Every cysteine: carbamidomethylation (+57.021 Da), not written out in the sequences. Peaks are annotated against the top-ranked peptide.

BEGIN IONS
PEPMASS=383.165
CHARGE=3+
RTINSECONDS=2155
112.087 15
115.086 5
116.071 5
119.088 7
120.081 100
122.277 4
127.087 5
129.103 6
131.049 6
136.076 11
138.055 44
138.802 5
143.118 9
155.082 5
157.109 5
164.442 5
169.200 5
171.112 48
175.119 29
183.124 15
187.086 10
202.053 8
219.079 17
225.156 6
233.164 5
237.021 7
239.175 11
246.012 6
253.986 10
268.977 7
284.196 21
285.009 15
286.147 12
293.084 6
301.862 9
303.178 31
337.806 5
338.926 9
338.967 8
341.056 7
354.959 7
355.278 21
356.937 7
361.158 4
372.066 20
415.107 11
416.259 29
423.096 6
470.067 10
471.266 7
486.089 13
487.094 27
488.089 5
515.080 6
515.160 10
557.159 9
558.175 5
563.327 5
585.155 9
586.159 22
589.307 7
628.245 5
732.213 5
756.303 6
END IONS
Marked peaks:
120.08: immonium F
303.18: y2
416.26: y3
175.12: y1
219.08: b2
112.09: immonium R-NH3
486.09: b4
286.15: y2-NH3
585.16: b5
557.16: a5
563.33: y4
732.21: b6
157.11: y1-H2O
155.08: b2-CH4SO
Candidates:
1) AM(ox)VDVFLQR + an iron(III) ion in place of three protons (+52.911 Da) (site open) - 0.90

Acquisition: Proteins were digested with trypsin. Which instrument and fragmentation? Q Exactive and HCD.